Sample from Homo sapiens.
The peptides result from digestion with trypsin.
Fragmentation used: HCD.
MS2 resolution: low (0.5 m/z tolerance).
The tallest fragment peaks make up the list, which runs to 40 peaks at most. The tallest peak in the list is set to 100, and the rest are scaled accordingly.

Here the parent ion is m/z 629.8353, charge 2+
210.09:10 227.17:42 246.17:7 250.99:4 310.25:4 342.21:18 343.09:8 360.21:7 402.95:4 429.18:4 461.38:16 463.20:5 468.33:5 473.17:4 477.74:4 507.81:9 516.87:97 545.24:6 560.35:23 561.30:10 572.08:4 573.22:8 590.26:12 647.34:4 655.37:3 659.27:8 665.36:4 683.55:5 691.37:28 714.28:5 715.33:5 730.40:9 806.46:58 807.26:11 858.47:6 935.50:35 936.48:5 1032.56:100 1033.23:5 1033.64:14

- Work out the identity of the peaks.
  y3 +GKR = 360.21, y4 +T = 461.38, y5 +E = 590.26, y6 +T = 691.37, y7 +D = 806.46, y8 +E = 935.50, y8^2+ = 468.33, y9 +P = 1032.56, y9^2+ = 516.87, b2 +LL = 227.17, y3-H2O = 342.21, y9-H2O^2+ = 507.81, y7 isotope = 807.26, y8 isotope = 936.48

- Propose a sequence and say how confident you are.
  LLPEDTETGKR (prob. 0.99)